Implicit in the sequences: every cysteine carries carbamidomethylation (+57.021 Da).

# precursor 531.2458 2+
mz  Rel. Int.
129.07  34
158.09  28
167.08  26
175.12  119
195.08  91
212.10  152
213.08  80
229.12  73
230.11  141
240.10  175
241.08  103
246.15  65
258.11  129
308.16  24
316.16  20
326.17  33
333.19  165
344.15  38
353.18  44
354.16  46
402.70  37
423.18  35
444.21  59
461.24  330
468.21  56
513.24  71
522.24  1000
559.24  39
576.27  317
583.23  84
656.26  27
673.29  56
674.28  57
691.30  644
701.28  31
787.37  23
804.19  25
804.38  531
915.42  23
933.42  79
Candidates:
- QELDDQSAR [near certain]
PTMs: none; Molecular formula: C41H68N14O19; Backbone bonds with an ion: 8 of 8; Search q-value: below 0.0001; Neutral mass: 1060.477 Da
Annotation: y1 at 175.12; y2 at 246.15; y3 at 333.19; y4 at 461.24; y5 at 576.27; y6 at 691.30; y7 at 804.38; y7(2+) at 402.70; y8 at 933.42; b2 at 258.11; y1-NH3 at 158.09; y3-NH3 at 316.16; y4-NH3 at 444.21; y5-NH3 at 559.24; y6-H2O at 673.29; b2-H2O at 240.10; b2-NH3 at 241.08; b3-H2O at 353.18; b3-NH3 at 354.16; b4-H2O at 468.21; b5-H2O at 583.23; a2 at 230.11; prec-H2O(2+) at 522.24; int LD at 229.12; int LDD at 344.15

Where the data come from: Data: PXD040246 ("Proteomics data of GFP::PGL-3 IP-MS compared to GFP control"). The analysed material came from Caenorhabditis elegans. Sample conditions: material: embryos; treatment: heat stress (26 °C); extract: GFP-Trap immunoprecipitation. Cleavage enzyme: trypsin. How were the spectra acquired? On Orbitrap Exploris 480, using HCD.